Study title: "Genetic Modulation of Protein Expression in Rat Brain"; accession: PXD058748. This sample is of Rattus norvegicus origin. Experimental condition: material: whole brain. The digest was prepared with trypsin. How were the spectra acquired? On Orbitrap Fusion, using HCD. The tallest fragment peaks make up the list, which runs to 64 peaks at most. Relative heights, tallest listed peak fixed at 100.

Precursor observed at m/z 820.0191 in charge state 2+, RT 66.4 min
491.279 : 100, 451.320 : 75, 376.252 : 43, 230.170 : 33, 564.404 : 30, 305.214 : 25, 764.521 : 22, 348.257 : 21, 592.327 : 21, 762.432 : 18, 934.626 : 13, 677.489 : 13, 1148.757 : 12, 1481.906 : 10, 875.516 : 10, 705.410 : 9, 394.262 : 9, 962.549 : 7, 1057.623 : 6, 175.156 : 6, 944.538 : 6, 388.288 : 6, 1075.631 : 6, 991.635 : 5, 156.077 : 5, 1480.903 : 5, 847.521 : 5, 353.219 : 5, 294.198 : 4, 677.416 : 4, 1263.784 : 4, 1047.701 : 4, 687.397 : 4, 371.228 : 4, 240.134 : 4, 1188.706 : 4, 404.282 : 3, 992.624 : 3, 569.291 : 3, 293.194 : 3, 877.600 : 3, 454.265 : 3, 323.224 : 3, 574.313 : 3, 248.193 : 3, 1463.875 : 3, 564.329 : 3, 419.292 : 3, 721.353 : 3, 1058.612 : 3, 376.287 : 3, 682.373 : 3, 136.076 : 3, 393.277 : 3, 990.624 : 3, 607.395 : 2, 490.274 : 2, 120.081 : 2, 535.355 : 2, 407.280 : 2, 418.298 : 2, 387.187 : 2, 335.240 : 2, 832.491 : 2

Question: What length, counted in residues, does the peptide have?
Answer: 9 residues in total.

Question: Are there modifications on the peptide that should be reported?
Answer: Yes, this peptide carries a TMTpro tag on the N-terminus and a TMTpro tag on K9.

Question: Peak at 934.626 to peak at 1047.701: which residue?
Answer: The spacing of 113.075 matches leucine or isoleucine (L/I), whose residue mass is 113.084.

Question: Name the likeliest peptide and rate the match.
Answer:
1) (+304.21)-ADTIRTLIK(+304.21) - highly likely, 90%

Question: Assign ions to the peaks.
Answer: 305.21 is cleaved tag, 348.26 is a1, 376.25 is b1, 451.32 is y1, 491.28 is b2, 564.33 is a3, 564.40 is y2, 574.31 is b3-H2O, 592.33 is b3, 677.42 is a4, 677.49 is y3, 687.40 is b4-H2O, 705.41 is b4, 934.63 is y5, 944.54 is b6-H2O, 962.55 is b6, 1047.70 is y6, 1057.62 is b7-H2O, 1058.61 is b7-NH3, 1075.63 is b7, 1148.76 is y7, 1188.71 is b8, 1263.78 is y8

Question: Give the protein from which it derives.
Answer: DNA replication complex GINS protein PSF2 (Gins2, D3ZSY6), residues 110 to 118.